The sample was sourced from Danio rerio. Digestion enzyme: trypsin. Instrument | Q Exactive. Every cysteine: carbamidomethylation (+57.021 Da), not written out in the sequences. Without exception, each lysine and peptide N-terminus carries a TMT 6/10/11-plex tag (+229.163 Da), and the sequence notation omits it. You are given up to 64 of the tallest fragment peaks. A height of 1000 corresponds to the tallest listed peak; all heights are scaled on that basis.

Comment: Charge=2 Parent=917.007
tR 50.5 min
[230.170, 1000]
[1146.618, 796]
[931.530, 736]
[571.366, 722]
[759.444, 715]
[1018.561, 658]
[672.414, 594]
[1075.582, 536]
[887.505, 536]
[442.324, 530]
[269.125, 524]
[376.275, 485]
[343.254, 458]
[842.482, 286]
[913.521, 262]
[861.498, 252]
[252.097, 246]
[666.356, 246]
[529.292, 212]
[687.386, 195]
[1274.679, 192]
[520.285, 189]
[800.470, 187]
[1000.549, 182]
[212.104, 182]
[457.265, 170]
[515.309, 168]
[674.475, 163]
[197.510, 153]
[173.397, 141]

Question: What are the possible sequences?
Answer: LVETSTASGAQGTAVLV
Estimated probability: 0.99

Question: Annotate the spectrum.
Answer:
b1	343.254
b2	442.324
b3	571.366
b4	672.414
b5	759.444
b7	931.530
b8	1018.561
b9	1075.582
b10	1146.618
b11	1274.679
b6-H2O	842.482
b7-H2O	913.521
b8-H2O	1000.549
intact tag	230.170

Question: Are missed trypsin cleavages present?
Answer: None present.

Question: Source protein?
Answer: Gastrotropin (fabp6, Q6IMW5), residues 109 to 125.

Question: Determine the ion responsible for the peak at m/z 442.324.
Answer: The ion at m/z 442.324 is b2, corresponding to the first 2 residues (LV), charge 1+.